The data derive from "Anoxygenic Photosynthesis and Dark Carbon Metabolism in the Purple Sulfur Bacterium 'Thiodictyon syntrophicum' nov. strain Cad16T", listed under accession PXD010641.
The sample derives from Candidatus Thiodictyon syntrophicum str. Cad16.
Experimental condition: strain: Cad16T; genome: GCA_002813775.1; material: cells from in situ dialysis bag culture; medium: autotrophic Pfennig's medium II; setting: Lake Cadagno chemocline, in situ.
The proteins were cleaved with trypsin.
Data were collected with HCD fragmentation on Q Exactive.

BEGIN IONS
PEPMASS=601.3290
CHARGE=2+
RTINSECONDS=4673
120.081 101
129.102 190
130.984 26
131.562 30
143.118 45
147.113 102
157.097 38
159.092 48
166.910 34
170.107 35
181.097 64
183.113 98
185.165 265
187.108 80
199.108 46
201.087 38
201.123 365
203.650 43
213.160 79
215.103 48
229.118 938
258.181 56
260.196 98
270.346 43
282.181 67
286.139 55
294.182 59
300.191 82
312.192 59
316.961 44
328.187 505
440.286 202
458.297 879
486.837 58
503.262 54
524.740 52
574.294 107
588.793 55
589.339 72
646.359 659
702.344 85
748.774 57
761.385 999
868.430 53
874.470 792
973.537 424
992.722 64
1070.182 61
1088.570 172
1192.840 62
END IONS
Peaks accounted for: y1 +K = 147.113 | y2 +L = 260.196 | y4 +PT = 458.297 | y5 +M = 589.339 | y6 +G = 646.359 | y7 +D = 761.385 | y8 +L = 874.470 | y9 +V = 973.537 | y10 +D = 1088.570 | b2 +LD = 229.118 | b3 +V = 328.187 | y1-H2O = 129.102 | y4-H2O = 440.286 | a2 = 201.123 | a3 = 300.191 | PT-H2O internal = 181.097 | VL-CO internal = 185.165 | DV-CO internal = 187.108 | PT internal = 199.108 | VL internal = 213.160 | DV internal = 215.103 | LDG internal = 286.139 | PTL-H2O internal = 294.182 | PTL internal = 312.192
ID: LDVLDGMPTLK, probability 99%
Mods: none | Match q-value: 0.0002 | From protein: Adenylosuccinate synthetase (purA, A0A2K8U9X3) | Protein's organism: Candidatus Thiodictyon